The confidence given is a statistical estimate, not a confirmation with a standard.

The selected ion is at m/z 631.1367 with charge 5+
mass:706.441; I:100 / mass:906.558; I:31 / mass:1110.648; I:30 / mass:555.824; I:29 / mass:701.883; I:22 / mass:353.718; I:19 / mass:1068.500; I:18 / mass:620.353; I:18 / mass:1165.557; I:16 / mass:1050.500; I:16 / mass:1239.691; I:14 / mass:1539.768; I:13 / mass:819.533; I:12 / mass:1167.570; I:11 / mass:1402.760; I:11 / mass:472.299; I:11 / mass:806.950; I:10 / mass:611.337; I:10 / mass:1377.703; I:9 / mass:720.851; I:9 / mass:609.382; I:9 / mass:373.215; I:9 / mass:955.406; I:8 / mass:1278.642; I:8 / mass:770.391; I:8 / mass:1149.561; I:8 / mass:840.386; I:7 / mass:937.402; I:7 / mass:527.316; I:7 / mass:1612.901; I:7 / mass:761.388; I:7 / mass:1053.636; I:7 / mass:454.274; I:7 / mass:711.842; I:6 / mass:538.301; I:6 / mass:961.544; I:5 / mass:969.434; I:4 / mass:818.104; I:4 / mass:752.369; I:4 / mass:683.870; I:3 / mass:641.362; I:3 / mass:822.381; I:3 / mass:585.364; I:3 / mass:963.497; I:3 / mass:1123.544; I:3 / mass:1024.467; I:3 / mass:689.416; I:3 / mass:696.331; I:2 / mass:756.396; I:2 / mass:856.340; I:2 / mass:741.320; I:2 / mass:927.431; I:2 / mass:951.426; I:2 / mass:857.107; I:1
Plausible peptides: {"TTGIVLDSGDGVSHTVPIYEGFSLPHAILR": 0.85}
Molecular formula: C142H223N37O44 | Theoretical neutral mass: 3150.6350 Da | Mass error: +3.9 ppm | Bonds covered: 13 of 29 | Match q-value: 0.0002 | Measured neutral mass: 3150.647 Da
Labelled peaks: y6²⁺ 353.718 | b4 373.215 | b5-H2O 454.274 | y9²⁺ 527.316 | y14³⁺ 538.301 | y10²⁺ 555.824 | b6 585.364 | y5 609.382 | y11-H2O²⁺ 611.337 | y11²⁺ 620.353 | y6-NH3 689.416 | y12²⁺ 701.883 | y6 706.441 | b15-H2O²⁺ 711.842 | b15²⁺ 720.851 | b16-H2O²⁺ 761.388 | b16²⁺ 770.391 | y14²⁺ 806.950 | y23³⁺ 818.104 | y7 819.533 | y8 906.558 | y9 1053.636 | y10 1110.648 | b22²⁺ 1123.544 | y11 1239.691 | y12 1402.760 | b16 1539.768 | y14 1612.901

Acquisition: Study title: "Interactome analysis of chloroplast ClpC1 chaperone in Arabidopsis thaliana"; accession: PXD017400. This one is from Arabidopsis thaliana. The sample: material: rosette leaf, StrepTactin affinity eluate. The protease here was trypsin. The instrument was Q Exactive.